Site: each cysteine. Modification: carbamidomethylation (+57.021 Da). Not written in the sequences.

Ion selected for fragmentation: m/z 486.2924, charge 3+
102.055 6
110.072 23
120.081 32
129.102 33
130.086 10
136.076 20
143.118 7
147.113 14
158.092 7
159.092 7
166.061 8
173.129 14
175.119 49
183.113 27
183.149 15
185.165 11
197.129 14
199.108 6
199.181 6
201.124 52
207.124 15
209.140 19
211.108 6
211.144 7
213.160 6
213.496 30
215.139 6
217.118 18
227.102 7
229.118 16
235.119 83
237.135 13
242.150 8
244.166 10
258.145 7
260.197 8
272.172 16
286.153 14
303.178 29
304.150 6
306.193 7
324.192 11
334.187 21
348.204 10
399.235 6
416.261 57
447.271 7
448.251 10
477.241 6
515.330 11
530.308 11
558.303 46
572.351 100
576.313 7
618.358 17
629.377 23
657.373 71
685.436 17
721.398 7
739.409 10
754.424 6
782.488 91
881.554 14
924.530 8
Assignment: EVLPHVPLGVIQR
Reliability: confident, 99%
Modifications: none
Elemental formula: C67H113N19O17
Calculated mass: 1455.8562 Da
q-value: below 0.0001
Protein: Lipid droplet-regulating VLDL assembly factor AUP1 (AUP1, Q9Y679)
Residues: 306-318
Taxon: Homo sapiens
Order not fixed by the main ion series: E1-V2, L3-H5
Explained peaks:
102.06: a1
110.07: immonium H
158.09: y1-NH3
175.12: y1
183.15: LP-CO internal
185.17: VL-CO internal
197.13: VP internal
201.12: a2
207.12: PH-CO internal
209.14: HV-CO internal
211.11: b2-H2O
211.14: LP internal
213.16: VL internal
229.12: b2
235.12: PH internal
237.14: HV internal
242.15: IQ internal
286.15: y2-NH3
303.18: y2
324.19: b3-H2O
334.19: PHV internal
348.20: LPH internal
399.24: y3-NH3
416.26: y3
447.27: VLPH internal
515.33: y4
558.30: b5-H2O
572.35: y5
576.31: b5
657.37: b6-H2O
685.44: y6
754.42: b7-H2O
782.49: y7
881.55: y8
924.53: b9-H2O

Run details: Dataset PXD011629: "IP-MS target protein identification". Proteins were subjected to digestion with trypsin. For these spectra the fragmentation method was HCD.